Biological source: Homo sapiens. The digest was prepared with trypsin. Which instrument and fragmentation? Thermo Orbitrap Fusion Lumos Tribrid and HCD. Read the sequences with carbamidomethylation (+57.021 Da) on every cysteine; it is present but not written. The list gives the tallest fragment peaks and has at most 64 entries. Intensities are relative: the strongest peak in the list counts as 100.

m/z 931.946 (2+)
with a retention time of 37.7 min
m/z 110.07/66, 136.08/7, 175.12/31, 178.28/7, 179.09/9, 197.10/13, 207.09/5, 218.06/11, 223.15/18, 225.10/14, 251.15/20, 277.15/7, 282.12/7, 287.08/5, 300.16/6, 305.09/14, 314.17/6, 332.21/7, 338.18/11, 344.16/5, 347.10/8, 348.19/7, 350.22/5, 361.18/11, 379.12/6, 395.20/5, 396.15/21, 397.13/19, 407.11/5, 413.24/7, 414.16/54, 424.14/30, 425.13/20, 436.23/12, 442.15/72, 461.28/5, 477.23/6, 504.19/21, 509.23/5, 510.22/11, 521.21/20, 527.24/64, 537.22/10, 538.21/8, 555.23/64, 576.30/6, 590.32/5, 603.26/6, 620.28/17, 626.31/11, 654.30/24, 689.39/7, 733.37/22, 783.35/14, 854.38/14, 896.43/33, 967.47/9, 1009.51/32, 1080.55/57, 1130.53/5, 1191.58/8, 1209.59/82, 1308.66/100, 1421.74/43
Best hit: CGSHLVEALYLVCGER (firm)
Monoisotopic mass: 1861.8815 Da
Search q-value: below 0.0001
Observed mass: 1861.877 Da
Peptide ends: one end was not made by the enzyme
Order not fixed by the main ion series: C1-G2, G14-E15
Peak labels:
- y1 +R, 175.12
- y3 +GE, 361.18
- y4 +C, 521.21
- y5 +V, 620.28
- y6 +L, 733.37
- y7 +Y, 896.43
- y8 +L, 1009.51
- y9 +A, 1080.55
- y10 +E, 1209.59
- y11 +V, 1308.66
- y12 +L, 1421.74
- b2 +CG, 218.06
- b3 +S, 305.09
- b4 +H, 442.15
- b5 +L, 555.23
- b6 +V, 654.30
- b7 +E, 783.35
- b8 +A, 854.38
- b9 +L, 967.47
- b10 +Y, 1130.53
- y3-NH3, 344.16
- y4-NH3, 504.19
- y5-NH3, 603.26
- y10-H2O, 1191.58
- b3-H2O, 287.08
- b4-H2O, 424.14
- b5-H2O, 537.22
- a4, 414.16
- a5, 527.24
- a6, 626.31
- int SH-CO, 197.10
- int SH-H2O, 207.09
- int HL-CO, 223.15
- int SH, 225.10
- int HL, 251.15
- int LY, 277.15
- int GSH, 282.12
- int VEA, 300.16
- int EAL, 314.17
- int SHL, 338.18
- int CGE, 347.10
- int ALY, 348.19
- int HLV, 350.22
- int GSHL, 395.20
- int LVEA, 413.24
- int ALYL, 461.28
- int EALY, 477.23
- imm H, 110.07
- imm Y, 136.08